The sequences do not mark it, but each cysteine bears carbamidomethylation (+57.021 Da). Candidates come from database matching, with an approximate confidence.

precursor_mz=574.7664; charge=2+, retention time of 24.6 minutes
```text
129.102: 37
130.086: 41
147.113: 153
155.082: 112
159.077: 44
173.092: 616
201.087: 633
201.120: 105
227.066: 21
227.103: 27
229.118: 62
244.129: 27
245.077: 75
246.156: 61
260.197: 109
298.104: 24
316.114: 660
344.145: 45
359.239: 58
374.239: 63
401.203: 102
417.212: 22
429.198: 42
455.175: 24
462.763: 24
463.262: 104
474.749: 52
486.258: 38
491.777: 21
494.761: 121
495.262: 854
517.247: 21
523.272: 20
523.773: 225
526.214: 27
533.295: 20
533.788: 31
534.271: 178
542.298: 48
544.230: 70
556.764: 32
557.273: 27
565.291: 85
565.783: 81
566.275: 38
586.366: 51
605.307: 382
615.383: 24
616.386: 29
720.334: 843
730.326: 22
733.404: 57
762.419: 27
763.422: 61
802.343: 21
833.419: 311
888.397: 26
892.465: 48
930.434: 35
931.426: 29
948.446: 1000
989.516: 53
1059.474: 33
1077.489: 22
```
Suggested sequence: AEDLDACNLK
Posterior probability: 99%
PTMs: only the fixed ones
Chemical formula: C46H77N13O19S
Calculated monoisotopic mass: 1147.5179 Da
Error: +0.3 ppm
Matched intensity: 68%
Measured neutral mass: 1147.518 Da
Explained peaks:
```text
129.102: 37 (y1-H2O)
130.086: 41 (y1-NH3)
147.113: 153 (y1)
155.082: 112 (none)
159.077: 44 (none)
173.092: 616 (a2)
201.087: 633 (b2)
201.120: 105 (none)
227.066: 21 (int(ED-H2O))
227.103: 27 (none)
229.118: 62 (int(DL))
244.129: 27 (none)
245.077: 75 (int(ED))
246.156: 61 (none)
260.197: 109 (y2)
298.104: 24 (b3-H2O)
316.114: 660 (b3)
344.145: 45 (int(DLD))
359.239: 58 (none)
374.239: 63 (y3)
401.203: 102 (a4)
417.212: 22 (y7^2+)
429.198: 42 (b4)
455.175: 24 (none)
462.763: 24 (none)
463.262: 104 (none)
474.749: 52 (none)
486.258: 38 (none)
491.777: 21 (none)
494.761: 121 (none)
495.262: 854 (none)
517.247: 21 (y4-NH3)
523.272: 20 (none)
523.773: 225 (none)
526.214: 27 (b5-H2O)
533.295: 20 (none)
533.788: 31 (none)
534.271: 178 (y4)
542.298: 48 (none)
544.230: 70 (b5)
556.764: 32 (none)
557.273: 27 (none)
565.291: 85 (none)
565.783: 81 (none)
566.275: 38 (none)
586.366: 51 (none)
605.307: 382 (y5)
615.383: 24 (none)
616.386: 29 (none)
720.334: 843 (y6)
730.326: 22 (none)
733.404: 57 (none)
762.419: 27 (none)
763.422: 61 (none)
802.343: 21 (none)
833.419: 311 (y7)
888.397: 26 (none)
892.465: 48 (none)
930.434: 35 (y8-H2O)
931.426: 29 (y8-NH3)
948.446: 1000 (y8)
989.516: 53 (none)
1059.474: 33 (y9-H2O)
1077.489: 22 (y9)
```

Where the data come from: Tandem mass spectra were obtained by HCD. These are synthetic peptides, not a digest.